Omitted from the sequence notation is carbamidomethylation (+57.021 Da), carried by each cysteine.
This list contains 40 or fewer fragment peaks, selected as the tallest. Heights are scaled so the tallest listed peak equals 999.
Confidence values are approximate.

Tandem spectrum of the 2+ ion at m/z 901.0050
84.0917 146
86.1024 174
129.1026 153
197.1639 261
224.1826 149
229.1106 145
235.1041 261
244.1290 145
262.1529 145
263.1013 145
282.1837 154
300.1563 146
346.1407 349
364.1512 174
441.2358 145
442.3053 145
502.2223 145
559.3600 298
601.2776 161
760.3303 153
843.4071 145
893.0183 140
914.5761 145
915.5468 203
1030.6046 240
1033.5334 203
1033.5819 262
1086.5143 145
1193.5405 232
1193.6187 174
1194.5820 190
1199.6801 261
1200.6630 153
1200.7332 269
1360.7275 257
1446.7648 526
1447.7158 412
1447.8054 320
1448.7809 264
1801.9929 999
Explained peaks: y2+ +SR at 262.1529, y5+ +ALI at 559.3600, y8+ +ELL at 914.5761, y13+ at 1446.7648, b4+ at 442.3053
Leading candidate: KLISCGIDELLALISR
Est. probability: 90%
Monoisotopic mass: 1800.0179 Da
Precursor error: -12.5 ppm
Share of listed intensity explained: 14%
Bond coverage: 5 of 15
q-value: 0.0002
Protein match: UPF0026 protein HP_0117 (HP_0117, P56080)
Protein positions: 250-265
Protein's organism: Helicobacter pylori
Observed mass: 1799.995 Da

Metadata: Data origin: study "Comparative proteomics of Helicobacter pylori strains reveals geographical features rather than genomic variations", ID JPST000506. The sample: organism: Helicobacter pylori. The peptides result from digestion with trypsin.